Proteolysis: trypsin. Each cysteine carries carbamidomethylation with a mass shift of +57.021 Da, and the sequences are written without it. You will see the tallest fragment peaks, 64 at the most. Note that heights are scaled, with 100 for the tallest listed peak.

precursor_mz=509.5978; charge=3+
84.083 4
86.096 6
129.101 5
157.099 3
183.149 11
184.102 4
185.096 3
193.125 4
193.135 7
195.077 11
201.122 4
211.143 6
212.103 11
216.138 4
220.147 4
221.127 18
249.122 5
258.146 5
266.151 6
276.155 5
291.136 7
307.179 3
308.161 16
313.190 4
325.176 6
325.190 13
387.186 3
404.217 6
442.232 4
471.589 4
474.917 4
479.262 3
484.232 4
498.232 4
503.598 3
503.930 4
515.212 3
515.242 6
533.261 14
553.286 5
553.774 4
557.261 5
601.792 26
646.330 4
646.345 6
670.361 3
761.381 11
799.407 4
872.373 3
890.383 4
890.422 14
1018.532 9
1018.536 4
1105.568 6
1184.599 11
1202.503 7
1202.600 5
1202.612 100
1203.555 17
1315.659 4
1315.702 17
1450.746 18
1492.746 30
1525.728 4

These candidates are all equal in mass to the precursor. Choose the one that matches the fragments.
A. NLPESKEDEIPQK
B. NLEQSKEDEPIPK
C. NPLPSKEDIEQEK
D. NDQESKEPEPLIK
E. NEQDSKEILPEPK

Final answer: C, NPLPSKEDIEQEK. The matched b and y ions number 3 for A, 0 for B, 14 for C, 0 for D and 0 for E.

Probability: 99%
Interpreted peaks: y10++ at 601.79, b3-NH3 at 308.16, y7 at 890.42, y4 at 533.26, b3 at 325.19, b2 at 212.10, y10-H2O at 1184.60, y6 at 761.38, b2-NH3 at 195.08, y8 at 1018.53, y5 at 646.35, Imm-L/I at 86.10, y9 at 1105.57, y3 at 404.22, y4-H2O at 515.24, y2-H2O at 258.15, int PSKED at 557.26, y10 at 1202.60, y2 at 276.16, y9++ at 553.29, y1-H2O at 129.10, b10-NH3++ at 553.77, y11 at 1315.66, Imm-K-NH3 at 84.08, int PSK at 313.19, a2 at 184.10, y12+++ at 471.59, prec-NH3+++ at 503.93, int PSKE at 442.23, b3-H2O at 307.18, y7-H2O at 872.37, y3-NH3 at 387.19, prec-H2O+++ at 503.60